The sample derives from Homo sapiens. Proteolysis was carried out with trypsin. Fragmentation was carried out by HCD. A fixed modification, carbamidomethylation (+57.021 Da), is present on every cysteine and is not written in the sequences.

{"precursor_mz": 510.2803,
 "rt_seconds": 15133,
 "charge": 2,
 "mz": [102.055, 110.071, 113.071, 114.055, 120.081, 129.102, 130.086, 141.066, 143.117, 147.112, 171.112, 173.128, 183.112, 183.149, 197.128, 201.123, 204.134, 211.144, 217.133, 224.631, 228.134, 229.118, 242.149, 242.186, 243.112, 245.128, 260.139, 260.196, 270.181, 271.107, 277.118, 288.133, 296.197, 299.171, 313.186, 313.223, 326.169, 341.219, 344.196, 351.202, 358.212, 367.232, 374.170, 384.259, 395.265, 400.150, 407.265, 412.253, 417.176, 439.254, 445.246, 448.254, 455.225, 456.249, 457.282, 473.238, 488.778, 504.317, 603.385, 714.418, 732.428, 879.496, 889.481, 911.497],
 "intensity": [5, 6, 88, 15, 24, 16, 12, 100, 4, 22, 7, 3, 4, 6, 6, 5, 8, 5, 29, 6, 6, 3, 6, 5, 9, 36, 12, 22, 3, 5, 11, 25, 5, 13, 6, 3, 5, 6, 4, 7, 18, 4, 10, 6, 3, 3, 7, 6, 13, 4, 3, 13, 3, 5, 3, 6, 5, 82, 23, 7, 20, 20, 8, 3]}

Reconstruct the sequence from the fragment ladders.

Precursor at m/z 510.2803 and 2+, hence neutral mass 1018.546 Da.

With water plus a proton (19.018) as the starting point, the y ladder from the C-terminus reads:
y1 147.112: +128.094 = K
y2 260.196: +113.084 = L/I
y3 407.265: +147.069 = F
y4 504.317: +97.052 = P
y5 603.385: +99.068 = V
y6 732.428: +129.043 = E
y7 879.496: +147.068 = F
What is left from the last y ion to MH+: 140.06 = P with the terminal +43.01

b ions: N-terminus first, starting mass one proton (1.007):
b1 141.066: +140.059 = P with the terminal +43.01
b2 288.133: +147.067 = F
b3 417.176: +129.043 = E

The matching peptide is [Carbamyl]-PFEVPFLK; 1018.549 Da is its calculated mass. The mass differences alone cannot distinguish L from I.

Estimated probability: 0.99
Peak identities: 141.07 b1 | 113.07 a1 | 504.32 y4 | 245.13 internal PF | 217.13 internal PF-CO | 288.13 b2 | 120.08 imm. F | 603.39 y5 | 260.20 y2 | 147.11 y1 | 879.50 y7 | 732.43 y6 | 358.21 internal PFL | 129.10 y1-H2O | 417.18 b3 | 260.14 a2 | 130.09 y1-NH3 | 277.12 internal FE | 407.27 y3 | 714.42 y6-H2O | 197.13 internal VP | 473.24 internal FEVP | 326.17 internal EVP | 201.12 internal EV-CO | 102.06 imm. E | 242.19 y2-H2O | 344.20 internal VPF | 229.12 internal EV | 457.28 internal VPFL